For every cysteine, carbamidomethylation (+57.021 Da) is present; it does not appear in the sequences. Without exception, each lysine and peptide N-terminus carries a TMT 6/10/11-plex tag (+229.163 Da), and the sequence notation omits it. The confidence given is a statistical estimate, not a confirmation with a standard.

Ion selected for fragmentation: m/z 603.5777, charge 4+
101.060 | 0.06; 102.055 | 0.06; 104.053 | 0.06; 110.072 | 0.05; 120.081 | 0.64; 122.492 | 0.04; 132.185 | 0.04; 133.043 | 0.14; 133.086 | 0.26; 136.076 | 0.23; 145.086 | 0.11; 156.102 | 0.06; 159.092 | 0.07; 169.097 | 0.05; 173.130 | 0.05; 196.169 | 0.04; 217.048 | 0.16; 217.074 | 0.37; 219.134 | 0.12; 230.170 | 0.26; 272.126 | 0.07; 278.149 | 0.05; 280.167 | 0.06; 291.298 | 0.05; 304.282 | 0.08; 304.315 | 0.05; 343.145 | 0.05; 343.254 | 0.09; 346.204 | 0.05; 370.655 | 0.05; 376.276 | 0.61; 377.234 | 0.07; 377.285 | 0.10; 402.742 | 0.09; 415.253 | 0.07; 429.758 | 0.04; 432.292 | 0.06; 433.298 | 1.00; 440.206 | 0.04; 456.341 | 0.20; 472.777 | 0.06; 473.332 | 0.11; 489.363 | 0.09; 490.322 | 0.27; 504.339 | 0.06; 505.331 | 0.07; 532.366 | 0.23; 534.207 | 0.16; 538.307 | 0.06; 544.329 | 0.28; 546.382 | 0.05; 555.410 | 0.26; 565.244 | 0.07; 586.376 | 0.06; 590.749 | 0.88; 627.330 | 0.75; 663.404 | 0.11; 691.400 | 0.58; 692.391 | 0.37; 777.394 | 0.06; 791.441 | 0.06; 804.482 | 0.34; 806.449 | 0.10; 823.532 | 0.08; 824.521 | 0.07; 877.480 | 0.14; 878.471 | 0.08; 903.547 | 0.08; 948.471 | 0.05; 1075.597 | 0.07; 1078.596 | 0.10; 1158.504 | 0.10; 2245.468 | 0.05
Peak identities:
mz,ion
120.081,imm. F
133.043,imm. C(cam)
230.170,cleaved tag
272.126,internal VDG
376.276,y1
433.298,y2
532.366,y3
544.329,b3
663.404,a4
691.400,b4
692.391,y4
804.482,b5
806.449,y5
877.480,y6
903.547,b6
1075.597,b8
Putative peptide: VSQFLVDGVCTVANCVGK - firm, 99%
Error: +2.6 ppm
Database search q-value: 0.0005
Observed mass: 2410.282 Da
Order not fixed by the main ion series: V1-Q3, D7-G8, V9-V12

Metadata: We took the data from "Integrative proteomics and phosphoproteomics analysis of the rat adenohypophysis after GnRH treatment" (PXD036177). Species: Rattus norvegicus. Proteins were cut into peptides with trypsin. Recorded with HCD fragmentation (instrument: Q Exactive HF).